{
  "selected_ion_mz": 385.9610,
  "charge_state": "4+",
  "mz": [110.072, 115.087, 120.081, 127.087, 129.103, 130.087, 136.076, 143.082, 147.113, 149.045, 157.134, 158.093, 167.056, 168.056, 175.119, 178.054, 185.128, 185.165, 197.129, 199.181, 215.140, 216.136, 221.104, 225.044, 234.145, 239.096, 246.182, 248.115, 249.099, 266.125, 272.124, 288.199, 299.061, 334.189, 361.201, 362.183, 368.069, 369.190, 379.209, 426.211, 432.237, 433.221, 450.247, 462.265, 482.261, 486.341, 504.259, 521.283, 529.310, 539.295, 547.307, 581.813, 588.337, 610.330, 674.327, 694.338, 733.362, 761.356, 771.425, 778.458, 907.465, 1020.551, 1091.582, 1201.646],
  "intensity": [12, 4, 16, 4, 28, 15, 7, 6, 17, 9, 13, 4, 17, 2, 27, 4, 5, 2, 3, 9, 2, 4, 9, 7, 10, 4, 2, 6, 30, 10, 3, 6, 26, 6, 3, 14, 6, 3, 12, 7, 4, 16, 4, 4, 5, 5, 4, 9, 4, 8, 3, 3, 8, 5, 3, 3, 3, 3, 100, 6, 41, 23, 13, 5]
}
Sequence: QHIAALGRPDFTSK
Posterior probability: 99%
Alternatives: -
Calculated mass: 1539.8158 Da
Error: -0.6 ppm
Explained intensity: 51%
Bonds covered: 9 of 13
Precursor neutral mass: 1539.815 Da
Ion assignments:
  110.072 imm(H)
  115.087 int AA-CO
  120.081 imm(F)
  129.103 y_1-H2O
  130.087 y_1-NH3
  143.082 int AA
  147.113 y_1
  157.134 int IA-CO
  185.128 int IA
  216.136 y_2-H2O
  234.145 y_2
  248.115 b_2-H2O
  249.099 b_2-NH3
  266.125 b_2
  361.201 b_3-H2O
  362.183 b_3-NH3
  369.190 int RPD
  379.209 b_3
  426.211 int GRPD
  432.237 b_4-H2O
  433.221 b_4-NH3
  450.247 b_4
  482.261 y_4
  504.259 b_5-NH3
  521.283 b_5
  581.813 y_11^2
  694.338 y_6
  907.465 y_8
  1020.551 y_9
  1091.582 y_10

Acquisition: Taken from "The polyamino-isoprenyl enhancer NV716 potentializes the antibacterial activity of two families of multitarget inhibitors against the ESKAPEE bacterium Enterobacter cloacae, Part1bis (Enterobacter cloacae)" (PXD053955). The biological material was derived from Enterobacter cloacae. Experimental condition: strain: ATCC 23355; material: cell lysate; extract: streptavidin enrichment of click-labelled proteins. Peptides were generated by digestion with trypsin. MS instrument: Q Exactive Plus. Fragment peaks have been charge-reduced to 1+ wherever their charge could be determined.